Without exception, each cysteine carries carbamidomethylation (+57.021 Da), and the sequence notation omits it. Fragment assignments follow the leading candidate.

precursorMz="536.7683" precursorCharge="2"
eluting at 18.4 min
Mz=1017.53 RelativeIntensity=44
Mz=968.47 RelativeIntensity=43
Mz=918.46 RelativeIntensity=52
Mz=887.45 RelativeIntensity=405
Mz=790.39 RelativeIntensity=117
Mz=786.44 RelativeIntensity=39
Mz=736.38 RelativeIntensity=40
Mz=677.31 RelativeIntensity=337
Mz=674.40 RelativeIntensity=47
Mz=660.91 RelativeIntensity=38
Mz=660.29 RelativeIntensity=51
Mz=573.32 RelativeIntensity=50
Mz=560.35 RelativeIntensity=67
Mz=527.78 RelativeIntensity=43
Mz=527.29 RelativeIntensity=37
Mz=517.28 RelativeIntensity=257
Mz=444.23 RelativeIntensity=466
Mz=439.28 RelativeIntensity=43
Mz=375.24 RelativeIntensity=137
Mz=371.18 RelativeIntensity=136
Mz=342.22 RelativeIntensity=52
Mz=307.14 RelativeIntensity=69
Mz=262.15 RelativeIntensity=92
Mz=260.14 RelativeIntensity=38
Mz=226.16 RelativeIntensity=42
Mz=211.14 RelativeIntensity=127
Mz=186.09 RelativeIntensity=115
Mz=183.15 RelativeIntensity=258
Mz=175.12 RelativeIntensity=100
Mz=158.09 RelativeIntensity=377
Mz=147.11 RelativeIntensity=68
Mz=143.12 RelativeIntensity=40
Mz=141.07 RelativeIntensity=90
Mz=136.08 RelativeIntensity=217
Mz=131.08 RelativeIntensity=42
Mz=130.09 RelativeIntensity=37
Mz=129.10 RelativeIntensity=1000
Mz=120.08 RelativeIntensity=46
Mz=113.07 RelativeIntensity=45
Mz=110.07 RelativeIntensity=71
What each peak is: 147.11 (y(1)+ +K) | 307.14 (y(2)+ +C) | 517.28 (y(4)+ +PL) | 677.31 (y(5)+ +C) | 790.39 (y(6)+ +I) | 887.45 (y(7)+ +P) | 444.23 (y(7)++) | 186.09 (b(2)+ +NA) | 129.10 (y(1)-H2O+) | 130.09 (y(1)-NH3+) | 158.09 (a(2)+) | 183.15 (internal PI-CO) | 211.14 (internal PI) | 371.18 (internal PIC)
Sequence: NAPICPLCK (99%)
Modified residues: only the fixed ones
Precursor error: +1.4 ppm
Bonds covered: 6 of 8
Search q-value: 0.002
Protein match: Zinc finger C4H2 domain-containing protein (ZC4H2, Q9NQZ6)
Species: Homo sapiens
Observed mass: 1071.522 Da
Residues whose order the peaks leave open: N1-A2, P6-L7

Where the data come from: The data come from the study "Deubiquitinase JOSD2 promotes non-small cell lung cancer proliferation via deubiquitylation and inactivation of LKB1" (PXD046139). The specimen is from Homo sapiens. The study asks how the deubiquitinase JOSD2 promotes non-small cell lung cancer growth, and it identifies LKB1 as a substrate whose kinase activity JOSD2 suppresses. Protein cleavage by trypsin. Fragmentation by HCD; spectra measured on Q Exactive Plus.